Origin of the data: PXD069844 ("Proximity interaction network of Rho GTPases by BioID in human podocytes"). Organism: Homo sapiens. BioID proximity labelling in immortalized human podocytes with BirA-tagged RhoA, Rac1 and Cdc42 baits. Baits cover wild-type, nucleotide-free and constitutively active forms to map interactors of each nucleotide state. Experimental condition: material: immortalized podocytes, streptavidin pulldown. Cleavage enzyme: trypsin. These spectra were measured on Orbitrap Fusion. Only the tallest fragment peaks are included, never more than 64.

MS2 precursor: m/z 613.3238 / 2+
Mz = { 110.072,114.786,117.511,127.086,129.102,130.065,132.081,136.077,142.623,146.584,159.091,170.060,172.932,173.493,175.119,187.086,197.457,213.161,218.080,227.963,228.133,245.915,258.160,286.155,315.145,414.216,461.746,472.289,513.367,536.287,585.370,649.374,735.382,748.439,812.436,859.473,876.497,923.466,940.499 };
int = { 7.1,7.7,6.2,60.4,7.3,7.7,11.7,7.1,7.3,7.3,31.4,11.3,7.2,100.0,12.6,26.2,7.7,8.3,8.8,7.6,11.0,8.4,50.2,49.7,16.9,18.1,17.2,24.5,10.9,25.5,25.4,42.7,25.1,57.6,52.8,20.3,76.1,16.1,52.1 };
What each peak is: Y immonium (136.077), W immonium (159.091), y1 (175.119), a2 (258.160), b2 (286.155), b3 (414.216), y7-H2O(2+) (461.746), y4-CH4SO (472.289), y4 (536.287), y5-CH4SO (585.370), y5 (649.374), y6-CH4SO (748.439), y6 (812.436), y7-CH4SO (876.497), y7-NH3 (923.466), y7 (940.499)
Putative peptide: VWQYITLM[Oxidation]R (very strong)
Modifications: oxidation on M8; Elemental formula: C57H88N14O14S; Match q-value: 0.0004; Protein match: Nucleolar GTP-binding protein 2 (GNL2, Q13823); Location: 347-355; Protein's organism: Homo sapiens